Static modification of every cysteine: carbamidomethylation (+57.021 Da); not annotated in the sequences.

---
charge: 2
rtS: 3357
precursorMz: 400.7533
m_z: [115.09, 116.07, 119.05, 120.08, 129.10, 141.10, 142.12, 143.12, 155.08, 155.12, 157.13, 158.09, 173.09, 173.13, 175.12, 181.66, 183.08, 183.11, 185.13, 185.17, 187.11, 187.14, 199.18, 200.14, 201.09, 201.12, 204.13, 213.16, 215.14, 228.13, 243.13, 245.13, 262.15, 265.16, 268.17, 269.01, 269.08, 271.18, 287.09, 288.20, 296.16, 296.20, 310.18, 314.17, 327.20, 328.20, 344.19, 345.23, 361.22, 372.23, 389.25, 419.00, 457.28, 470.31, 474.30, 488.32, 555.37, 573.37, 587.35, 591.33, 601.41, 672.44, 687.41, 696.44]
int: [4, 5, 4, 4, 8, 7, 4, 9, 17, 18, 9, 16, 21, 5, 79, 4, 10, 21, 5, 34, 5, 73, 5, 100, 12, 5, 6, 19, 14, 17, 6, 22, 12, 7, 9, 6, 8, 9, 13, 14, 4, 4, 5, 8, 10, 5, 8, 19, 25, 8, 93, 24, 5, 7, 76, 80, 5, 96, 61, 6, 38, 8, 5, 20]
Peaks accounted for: y(1) +R = 175.12, y(2) +S = 262.15, y(3) +V = 361.22, y(4) +L = 474.30, y(5) +V = 573.37, b(2) +NL = 228.13, b(3) +V = 327.20, y(1)-NH3 = 158.09, y(2)-NH3 = 245.13, y(3)-NH3 = 344.19, y(4)-NH3 = 457.28, y(5)-H2O = 555.37, a(2) = 200.14
Peptide call: NLVLVSR - very strong
Modifications: none
Formula: C35H65N11O10
Mass error: +0.6 ppm
Neutral mass: 799.492 Da
Residues whose order the peaks leave open: N1-L2
Likely co-fragmented peptide: EALVTIR/2 at m/z 401.25, with b(2) = 201.09, y(2) = 288.20, b(3) = 314.17, y(3) = 389.25, y(4) = 488.32, y(5) = 601.41, y(6) = 672.44

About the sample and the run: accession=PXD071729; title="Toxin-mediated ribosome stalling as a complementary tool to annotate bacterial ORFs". Species: Mycobacterium tuberculosis H37Rv. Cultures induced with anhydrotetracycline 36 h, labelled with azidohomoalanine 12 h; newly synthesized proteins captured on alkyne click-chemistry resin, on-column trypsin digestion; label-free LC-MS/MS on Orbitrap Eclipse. For digestion, trypsin was used. The measurements were made on Orbitrap Eclipse.